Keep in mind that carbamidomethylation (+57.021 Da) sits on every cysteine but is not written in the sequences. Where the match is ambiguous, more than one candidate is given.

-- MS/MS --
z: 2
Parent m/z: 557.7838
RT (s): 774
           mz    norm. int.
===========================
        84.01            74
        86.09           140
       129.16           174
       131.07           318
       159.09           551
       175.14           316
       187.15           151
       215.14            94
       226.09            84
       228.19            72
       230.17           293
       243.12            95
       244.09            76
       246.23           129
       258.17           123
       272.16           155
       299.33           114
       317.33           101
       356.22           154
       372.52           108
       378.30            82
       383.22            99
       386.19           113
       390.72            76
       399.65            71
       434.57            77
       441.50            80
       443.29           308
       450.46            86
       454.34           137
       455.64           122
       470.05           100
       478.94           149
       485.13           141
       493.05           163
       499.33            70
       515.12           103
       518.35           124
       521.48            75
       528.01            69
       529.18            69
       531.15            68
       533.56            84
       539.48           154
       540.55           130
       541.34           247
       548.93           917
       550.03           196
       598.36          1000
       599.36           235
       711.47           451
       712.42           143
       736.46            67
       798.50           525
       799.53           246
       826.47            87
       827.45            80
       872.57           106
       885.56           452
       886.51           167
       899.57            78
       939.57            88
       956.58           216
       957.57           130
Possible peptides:
- SAASSLGSAHAR: 99%
Chemical formula: C44H75N17O17
Monoisotopic mass: 1113.5527 Da
Precursor mass error: +0.3 ppm
Cleavages seen: 10 of 11
Source protein: Transmembrane protein (TGME49_222300, S8GU09)
Position in protein: 392-403
Neutral mass: 1113.553 Da
What each peak is:
598.36,y6
548.93,p-H2O²⁺
159.09,b2
798.50,y8
885.56,y9
711.47,y7
131.07,a2
175.14,y1
443.29,y9²⁺
230.17,b3
541.34,y5
799.53,y8 iso1
599.36,y6 iso1
956.58,y10
886.51,y9 iso1
356.22,y7²⁺
478.94,y10²⁺
712.42,y7 iso1
86.09,Imm-L/I
454.34,y4
957.57,y10 iso1
246.23,y2
386.19,b5-H2O
317.33,b4
383.22,y3
390.72,y8-H2O²⁺
228.19,y2-H2O
399.65,y8²⁺
499.33,b6-H2O

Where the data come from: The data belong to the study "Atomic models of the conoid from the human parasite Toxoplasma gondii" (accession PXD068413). The sample under study is from Toxoplasma gondii. Protein digestion was performed with trypsin. The instrument was Orbitrap Eclipse. Fragment m/z values are accurate only to about 0.5.